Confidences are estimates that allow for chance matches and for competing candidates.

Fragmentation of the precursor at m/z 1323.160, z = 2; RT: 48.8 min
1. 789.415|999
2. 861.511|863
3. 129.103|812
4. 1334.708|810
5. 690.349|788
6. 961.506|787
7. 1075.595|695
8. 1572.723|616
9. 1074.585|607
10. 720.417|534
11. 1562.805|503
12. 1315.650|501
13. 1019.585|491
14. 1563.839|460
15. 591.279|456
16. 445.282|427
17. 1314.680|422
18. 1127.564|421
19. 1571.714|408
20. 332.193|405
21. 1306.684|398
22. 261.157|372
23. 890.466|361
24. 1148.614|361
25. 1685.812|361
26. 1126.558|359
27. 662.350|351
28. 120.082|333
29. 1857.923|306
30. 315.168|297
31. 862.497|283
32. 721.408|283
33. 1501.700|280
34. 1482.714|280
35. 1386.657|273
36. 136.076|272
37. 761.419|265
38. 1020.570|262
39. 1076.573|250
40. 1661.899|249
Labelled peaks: y2 at 261.157; y3 at 332.193; y4 at 445.282; y6 at 720.417; y10 at 1126.558; y14 at 1571.714; b3 at 315.168; b5 at 591.279; b6 at 690.349; b7 at 789.415; b8 at 890.466; b9 at 961.506; b10 at 1074.585; y1-H2O at 129.103; a6 at 662.350; a7 at 761.419; imm F at 120.082; b10 13C at 1075.595; y10 13C at 1127.564; y14 13C at 1572.723
Proposed sequence: KADFEVVTAIADQMGSFDFQLANK
P(correct): 99%
Next best: nothing close
Bonds covered: 12 of 23 | Protein: ATP synthase gamma chain (atpG, Q72E03) | Organism: Nitratidesulfovibrio vulgaris | Measured neutral mass: 2644.305 Da

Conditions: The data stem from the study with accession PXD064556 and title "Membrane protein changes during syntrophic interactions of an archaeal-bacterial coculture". The study covers Nitratidesulfovibrio vulgaris str. Hildenborough and Methanococcus maripaludis S2. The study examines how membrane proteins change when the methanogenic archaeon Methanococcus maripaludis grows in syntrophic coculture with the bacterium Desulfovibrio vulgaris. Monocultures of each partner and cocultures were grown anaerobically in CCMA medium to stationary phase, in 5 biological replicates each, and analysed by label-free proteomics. Sample details: material: whole cells; medium: CCMA medium, anaerobic, 37 °C; time: stationary phase. The protein sample was treated with trypsin for digestion. The mass spectrometer used was Orbitrap Exploris 480, with HCD as the fragmentation method.